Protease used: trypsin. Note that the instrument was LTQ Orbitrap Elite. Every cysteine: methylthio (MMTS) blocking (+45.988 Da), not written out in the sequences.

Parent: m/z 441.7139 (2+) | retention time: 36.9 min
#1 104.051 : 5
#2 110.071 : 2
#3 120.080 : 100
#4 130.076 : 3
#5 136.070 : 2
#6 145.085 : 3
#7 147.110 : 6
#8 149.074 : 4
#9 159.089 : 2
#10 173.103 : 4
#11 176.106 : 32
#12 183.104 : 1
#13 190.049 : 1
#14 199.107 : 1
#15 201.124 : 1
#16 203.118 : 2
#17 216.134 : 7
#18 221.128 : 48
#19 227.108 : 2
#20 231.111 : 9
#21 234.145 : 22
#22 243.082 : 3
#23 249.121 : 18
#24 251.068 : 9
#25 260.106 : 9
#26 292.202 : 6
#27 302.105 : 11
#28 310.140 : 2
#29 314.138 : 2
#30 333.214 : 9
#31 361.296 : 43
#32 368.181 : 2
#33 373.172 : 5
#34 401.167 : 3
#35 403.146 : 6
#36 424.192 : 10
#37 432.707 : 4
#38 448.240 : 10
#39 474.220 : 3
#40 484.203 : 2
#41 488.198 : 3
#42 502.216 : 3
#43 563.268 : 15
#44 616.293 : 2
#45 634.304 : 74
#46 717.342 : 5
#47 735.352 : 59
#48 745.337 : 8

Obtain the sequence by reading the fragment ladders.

Given a precursor m/z of 441.7139 and a charge of 2+, the neutral mass equals 881.413 Da.

The y-ion series, read from the C-terminus, with a start of 19.018 (water plus a proton):
y2 234.145: +215.127 = a mass that would fit K + S
y3 333.214: +99.069 = V
y4 448.240: +115.026 = D
y5 563.268: +115.028 = D
y6 634.304: +71.036 = A
y7 735.352: +101.048 = T
Taking the last y ion from MH+ leaves 147.07 = F

The steps fix FTADDV[gap 215.127], where a mass stands for residues that they leave open.

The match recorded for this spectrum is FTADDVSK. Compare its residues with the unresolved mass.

Gap 215.127 -> SK (215.127)
The whole peptide comes to 881.413 Da, against 881.413 measured.

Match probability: 99%
Ions assigned: 120.080 (F immonium) | 216.134 (y2-H2O) | 221.128 (a2) | 231.111 (b2-H2O) | 234.145 (y2) | 249.121 (b2) | 333.214 (y3) | 368.181 (y7++) | 401.167 (int. ADDV) | 403.146 (int. TADD) | 432.707 (precursor-H2O++) | 448.240 (y4) | 563.268 (y5) | 616.293 (y6-H2O) | 634.304 (y6) | 717.342 (y7-H2O) | 735.352 (y7)